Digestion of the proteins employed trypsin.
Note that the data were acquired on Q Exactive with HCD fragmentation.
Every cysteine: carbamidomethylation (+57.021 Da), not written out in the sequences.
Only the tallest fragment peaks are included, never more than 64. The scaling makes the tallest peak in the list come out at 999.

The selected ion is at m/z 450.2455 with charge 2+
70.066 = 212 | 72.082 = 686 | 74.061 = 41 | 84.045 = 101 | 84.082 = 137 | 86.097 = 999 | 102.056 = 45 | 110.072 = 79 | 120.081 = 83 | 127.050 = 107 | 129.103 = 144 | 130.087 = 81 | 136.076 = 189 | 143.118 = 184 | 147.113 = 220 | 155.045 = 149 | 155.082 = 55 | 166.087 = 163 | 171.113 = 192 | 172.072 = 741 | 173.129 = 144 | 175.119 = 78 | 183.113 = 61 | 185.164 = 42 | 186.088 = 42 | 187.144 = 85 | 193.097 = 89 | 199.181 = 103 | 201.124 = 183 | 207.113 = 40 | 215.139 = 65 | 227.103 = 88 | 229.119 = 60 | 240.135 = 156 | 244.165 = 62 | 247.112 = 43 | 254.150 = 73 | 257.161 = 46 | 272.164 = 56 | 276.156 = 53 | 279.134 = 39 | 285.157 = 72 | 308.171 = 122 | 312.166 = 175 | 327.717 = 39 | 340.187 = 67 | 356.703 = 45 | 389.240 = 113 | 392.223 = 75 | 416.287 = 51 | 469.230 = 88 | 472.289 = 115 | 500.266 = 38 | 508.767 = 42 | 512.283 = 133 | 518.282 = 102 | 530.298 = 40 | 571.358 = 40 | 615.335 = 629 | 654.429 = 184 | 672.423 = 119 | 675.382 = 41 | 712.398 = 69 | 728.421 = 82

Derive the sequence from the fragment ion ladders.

The precursor sits at m/z 450.2455 with charge 2+, so the neutral mass is 898.476 Da.

y series (read from the C-terminus; start 19.018, water plus a proton):
y1 147.113: +128.095 = K
y2 276.156: +129.043 = E
y3 389.240: +113.084 = L/I
y4 518.282: +129.042 = E
y5 615.335: +97.053 = P
y6 728.421: +113.086 = L/I
Step from the last y ion to MH+: 171.06 = a gap that fits G + N (order open)

b series | from N-terminus | start H+ (1.007):
b2 172.072: +171.065 = a gap that fits G + N (order open)
b3 285.157: +113.085 = L/I

The steps fix <171.065>LPELEK, where a mass stands for residues that they leave open. Each L may be isoleucine.

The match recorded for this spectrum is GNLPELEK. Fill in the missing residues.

171.065 Da is GN, whose residues add up to 171.064.
Calculated mass 898.476 Da; observed 898.476 Da.

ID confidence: very high
Peak labels:
147.113,y1
276.156,y2
389.240,y3
518.282,y4
615.335,y5
308.171,y5 2+
728.421,y6
172.072,b2
285.157,b3
129.103,y1-H2O
130.087,y1-NH3
155.045,b2-NH3
257.161,a3
227.103,int PE
340.187,int LPE
469.230,int PELE
70.066,immonium P
84.045,immonium E-H2O
84.082,immonium K-NH3
86.097,immonium L/I
102.056,immonium E